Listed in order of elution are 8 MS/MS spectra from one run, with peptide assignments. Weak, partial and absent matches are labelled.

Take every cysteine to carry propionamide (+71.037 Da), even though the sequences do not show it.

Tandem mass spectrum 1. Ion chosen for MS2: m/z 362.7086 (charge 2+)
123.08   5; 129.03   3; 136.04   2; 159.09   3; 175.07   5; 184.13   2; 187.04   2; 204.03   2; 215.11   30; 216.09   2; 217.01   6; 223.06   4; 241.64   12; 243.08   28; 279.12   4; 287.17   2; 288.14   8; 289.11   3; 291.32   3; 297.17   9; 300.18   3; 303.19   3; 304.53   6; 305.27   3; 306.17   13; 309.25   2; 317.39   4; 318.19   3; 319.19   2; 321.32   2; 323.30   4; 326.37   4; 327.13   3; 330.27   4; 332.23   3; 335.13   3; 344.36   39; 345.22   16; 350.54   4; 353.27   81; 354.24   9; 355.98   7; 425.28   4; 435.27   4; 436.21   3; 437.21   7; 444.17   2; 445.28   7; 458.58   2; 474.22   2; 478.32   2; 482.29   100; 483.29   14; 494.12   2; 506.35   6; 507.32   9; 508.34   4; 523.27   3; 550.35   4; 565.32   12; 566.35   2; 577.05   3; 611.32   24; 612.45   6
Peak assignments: none made
Best match: no confident match

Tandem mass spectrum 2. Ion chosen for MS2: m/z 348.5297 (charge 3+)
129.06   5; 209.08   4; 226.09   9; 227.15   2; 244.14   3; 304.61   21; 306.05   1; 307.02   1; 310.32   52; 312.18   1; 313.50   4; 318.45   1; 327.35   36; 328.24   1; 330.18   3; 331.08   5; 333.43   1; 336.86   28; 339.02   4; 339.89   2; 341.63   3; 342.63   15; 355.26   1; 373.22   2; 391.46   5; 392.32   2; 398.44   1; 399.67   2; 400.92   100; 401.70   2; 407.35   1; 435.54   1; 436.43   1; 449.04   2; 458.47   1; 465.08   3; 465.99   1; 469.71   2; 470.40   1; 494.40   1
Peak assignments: 327.35 is y6++, 400.92 is y7++, 465.08 is y8++, 310.32 is y8+++, 244.14 is b2+, 226.09 is b2-H2O+, 342.63 is precursor-H2O+++
Best match: DKFPAGRPR (prob. 0.75)

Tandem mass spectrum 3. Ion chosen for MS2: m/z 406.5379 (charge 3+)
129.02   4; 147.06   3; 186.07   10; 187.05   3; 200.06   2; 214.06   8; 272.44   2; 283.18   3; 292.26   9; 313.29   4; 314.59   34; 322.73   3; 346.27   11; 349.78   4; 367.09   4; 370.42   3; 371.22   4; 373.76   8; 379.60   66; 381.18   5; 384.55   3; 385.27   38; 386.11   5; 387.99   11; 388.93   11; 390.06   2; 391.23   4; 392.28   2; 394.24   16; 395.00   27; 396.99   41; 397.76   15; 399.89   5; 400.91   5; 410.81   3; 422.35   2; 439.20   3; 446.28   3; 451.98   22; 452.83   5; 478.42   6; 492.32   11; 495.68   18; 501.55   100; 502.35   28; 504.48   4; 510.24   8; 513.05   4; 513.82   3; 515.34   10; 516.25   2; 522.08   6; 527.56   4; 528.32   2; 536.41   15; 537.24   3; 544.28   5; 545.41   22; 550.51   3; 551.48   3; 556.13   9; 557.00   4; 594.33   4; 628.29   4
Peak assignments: none made
Best match: no confident match

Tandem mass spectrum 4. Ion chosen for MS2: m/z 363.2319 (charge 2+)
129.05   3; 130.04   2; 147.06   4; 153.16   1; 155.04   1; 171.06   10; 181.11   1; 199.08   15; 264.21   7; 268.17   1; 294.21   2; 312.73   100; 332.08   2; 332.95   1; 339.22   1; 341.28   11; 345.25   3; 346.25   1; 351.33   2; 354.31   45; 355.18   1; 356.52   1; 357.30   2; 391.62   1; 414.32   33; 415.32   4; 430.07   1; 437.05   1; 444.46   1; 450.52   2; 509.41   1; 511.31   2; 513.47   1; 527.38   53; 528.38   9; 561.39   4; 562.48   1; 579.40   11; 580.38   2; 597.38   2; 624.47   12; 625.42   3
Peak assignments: 147.06 is y1+, 357.30 is y3+, 414.32 is y4+, 527.38 is y5+, 264.21 is y5++, 624.47 is y6+, 312.73 is y6++, 199.08 is b2+, 579.40 is b6+, 129.05 is y1-H2O+, 561.39 is b6-H2O+, 171.06 is a2+, 341.28 is a4+, 354.31 is precursor-H2O++, 415.32 is y4+ iso1, 528.38 is y5+ iso1, 562.48 is b6-H2O+ iso1, 580.38 is b6+ iso1, 625.42 is y6+ iso1
Best match: TPIGPLK (prob. 0.90)
Molecular formula: C34H60N8O9
Theoretical neutral mass: 724.4483 Da
Explained intensity: 91%
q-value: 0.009

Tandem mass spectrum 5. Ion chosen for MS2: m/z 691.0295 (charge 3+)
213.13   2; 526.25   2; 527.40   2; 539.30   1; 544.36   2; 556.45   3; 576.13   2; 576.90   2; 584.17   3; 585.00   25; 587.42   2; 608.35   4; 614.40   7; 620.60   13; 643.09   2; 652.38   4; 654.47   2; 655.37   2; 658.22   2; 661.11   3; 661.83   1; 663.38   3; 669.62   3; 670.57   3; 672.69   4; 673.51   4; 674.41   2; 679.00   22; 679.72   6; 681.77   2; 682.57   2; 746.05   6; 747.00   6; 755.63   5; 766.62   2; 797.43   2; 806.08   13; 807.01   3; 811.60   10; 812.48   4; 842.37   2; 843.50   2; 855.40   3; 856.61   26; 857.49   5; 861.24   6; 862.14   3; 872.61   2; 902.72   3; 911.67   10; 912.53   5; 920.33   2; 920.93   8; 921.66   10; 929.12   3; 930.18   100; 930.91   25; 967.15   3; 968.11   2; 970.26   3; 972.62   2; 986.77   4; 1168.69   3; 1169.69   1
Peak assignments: 855.40 is y7+, 806.08 is y14++, 856.61 is y15++, 930.18 is y16++, 620.60 is y16+++, 986.77 is y17++
Best match: VLFTTQPGDEKPTLSYFK (prob. 0.98)
Molecular formula: C97H147N21O29
Theoretical neutral mass: 2070.0674 Da
Explained intensity: 38%
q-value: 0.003

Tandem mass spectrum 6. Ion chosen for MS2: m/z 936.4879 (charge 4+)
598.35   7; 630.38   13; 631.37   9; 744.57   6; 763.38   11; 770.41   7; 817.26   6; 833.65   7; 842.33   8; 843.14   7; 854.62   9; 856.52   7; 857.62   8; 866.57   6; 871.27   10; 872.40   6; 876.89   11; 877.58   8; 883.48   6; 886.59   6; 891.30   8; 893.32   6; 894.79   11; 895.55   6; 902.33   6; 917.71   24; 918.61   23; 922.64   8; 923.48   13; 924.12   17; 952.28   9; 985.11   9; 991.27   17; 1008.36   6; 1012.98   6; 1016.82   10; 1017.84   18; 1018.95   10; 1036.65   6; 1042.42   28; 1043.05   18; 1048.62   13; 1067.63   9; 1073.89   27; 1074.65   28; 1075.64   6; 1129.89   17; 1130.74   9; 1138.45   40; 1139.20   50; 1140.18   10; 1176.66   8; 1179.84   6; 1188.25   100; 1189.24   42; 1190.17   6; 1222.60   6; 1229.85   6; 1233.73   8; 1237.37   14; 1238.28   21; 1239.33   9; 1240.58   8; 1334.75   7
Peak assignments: none made
Best match: unassigned

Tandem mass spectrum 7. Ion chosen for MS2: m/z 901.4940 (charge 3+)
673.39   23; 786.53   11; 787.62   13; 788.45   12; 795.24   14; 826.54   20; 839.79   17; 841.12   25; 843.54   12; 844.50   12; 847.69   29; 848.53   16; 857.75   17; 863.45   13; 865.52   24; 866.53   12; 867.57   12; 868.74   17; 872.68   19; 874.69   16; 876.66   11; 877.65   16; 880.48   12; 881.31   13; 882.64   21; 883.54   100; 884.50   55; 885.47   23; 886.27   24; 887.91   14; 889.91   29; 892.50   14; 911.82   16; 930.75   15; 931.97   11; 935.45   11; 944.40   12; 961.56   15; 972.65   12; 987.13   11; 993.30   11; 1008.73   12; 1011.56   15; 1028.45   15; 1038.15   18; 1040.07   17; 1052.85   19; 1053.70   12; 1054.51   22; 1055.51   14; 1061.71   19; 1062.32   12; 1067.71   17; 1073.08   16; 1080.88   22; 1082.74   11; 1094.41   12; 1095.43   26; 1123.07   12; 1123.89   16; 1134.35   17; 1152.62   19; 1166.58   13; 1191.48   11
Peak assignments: none made
Best match: none found

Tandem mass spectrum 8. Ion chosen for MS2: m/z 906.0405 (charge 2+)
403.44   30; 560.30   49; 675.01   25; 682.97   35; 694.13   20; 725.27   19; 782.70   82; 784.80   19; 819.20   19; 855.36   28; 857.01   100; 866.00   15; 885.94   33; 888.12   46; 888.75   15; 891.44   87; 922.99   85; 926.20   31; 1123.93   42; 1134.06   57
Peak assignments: none made
Best match: no peptide assigned

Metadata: enzyme=trypsin. MS2 spectra: CID, acquired on LTQ Orbitrap Velos. Fragment tolerance: 0.5 m/z.